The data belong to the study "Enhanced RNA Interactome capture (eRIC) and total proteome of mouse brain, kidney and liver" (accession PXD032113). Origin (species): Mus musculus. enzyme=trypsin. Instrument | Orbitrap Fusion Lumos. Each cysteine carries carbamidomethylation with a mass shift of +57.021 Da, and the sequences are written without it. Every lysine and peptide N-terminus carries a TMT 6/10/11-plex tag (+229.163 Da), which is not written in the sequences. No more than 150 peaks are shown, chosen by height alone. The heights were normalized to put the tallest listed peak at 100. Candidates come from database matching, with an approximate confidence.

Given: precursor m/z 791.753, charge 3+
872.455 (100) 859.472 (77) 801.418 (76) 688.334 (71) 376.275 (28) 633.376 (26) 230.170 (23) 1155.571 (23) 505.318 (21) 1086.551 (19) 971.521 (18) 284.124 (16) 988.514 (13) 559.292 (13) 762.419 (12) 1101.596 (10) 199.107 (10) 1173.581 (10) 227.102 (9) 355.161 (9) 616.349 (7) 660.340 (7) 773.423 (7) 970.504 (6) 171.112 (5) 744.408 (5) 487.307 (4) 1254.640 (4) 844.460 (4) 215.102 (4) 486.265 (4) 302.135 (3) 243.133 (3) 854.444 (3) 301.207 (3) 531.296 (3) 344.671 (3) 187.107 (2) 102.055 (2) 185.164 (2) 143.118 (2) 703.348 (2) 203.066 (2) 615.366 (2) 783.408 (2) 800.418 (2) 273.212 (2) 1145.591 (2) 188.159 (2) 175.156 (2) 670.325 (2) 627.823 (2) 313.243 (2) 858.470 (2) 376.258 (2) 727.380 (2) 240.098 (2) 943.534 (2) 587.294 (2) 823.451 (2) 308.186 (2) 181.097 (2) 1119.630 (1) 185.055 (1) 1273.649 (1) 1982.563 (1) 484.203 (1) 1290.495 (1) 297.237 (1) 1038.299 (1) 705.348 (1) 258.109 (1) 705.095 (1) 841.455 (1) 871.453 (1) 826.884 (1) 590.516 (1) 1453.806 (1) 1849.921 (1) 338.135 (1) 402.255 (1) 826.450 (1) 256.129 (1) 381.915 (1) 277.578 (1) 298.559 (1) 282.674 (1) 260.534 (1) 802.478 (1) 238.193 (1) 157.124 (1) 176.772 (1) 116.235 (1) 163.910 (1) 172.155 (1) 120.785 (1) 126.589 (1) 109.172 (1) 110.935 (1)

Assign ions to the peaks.
| m/z | ion |
|---|---|
| 376.275 | y1 |
| 505.318 | y2 |
| 633.376 | y3 |
| 762.419 | y4 |
| 859.472 | y5 |
| 988.514 | y6 |
| 1101.596 | y7 |
| 301.207 | b1 |
| 559.292 | b3 |
| 688.334 | b4 |
| 801.418 | b5 |
| 872.455 | b6 |
| 971.521 | b7 |
| 1086.551 | b8 |
| 1173.581 | b9 |
| 487.307 | y2-H2O |
| 615.366 | y3-H2O |
| 616.349 | y3-NH3 |
| 308.186 | y3-H2O^2 |
| 744.408 | y4-H2O |
| 841.455 | y5-H2O |
| 970.504 | y6-H2O |
| 670.325 | b4-H2O |
| 783.408 | b5-H2O |
| 854.444 | b6-H2O |
| 1155.571 | b9-H2O |
| 1254.640 | b10-H2O |
| 273.212 | a1 |
| 402.255 | a2 |
| 531.296 | a3 |
| 660.340 | a4 |
| 773.423 | a5 |
| 844.460 | a6 |
| 943.534 | a7 |
| 1145.591 | a9 |
| 143.118 | int. AV-CO |
| 171.112 | int. AV |
| 185.055 | int. DS-H2O |
| 187.107 | int. SV |
| 199.107 | int. EP-CO |
| 203.066 | int. DS |
| 215.102 | int. VD |
| 227.102 | int. EP |
| 240.098 | int. EQ-H2O |
| 243.133 | int. EL |
| 258.109 | int. EQ |
| 284.124 | int. VDS-H2O |
| 302.135 | int. VDS |
| 355.161 | int. PEQ |
| 484.203 | int. EPEQ |
| 102.055 | imm. E |
| 230.170 | cleaved tag |

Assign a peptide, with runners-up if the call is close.
AEEELAVDSVLEPEQEK - 0.99

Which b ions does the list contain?
b1, b3, b4, b5, b6, b7, b8 and b9.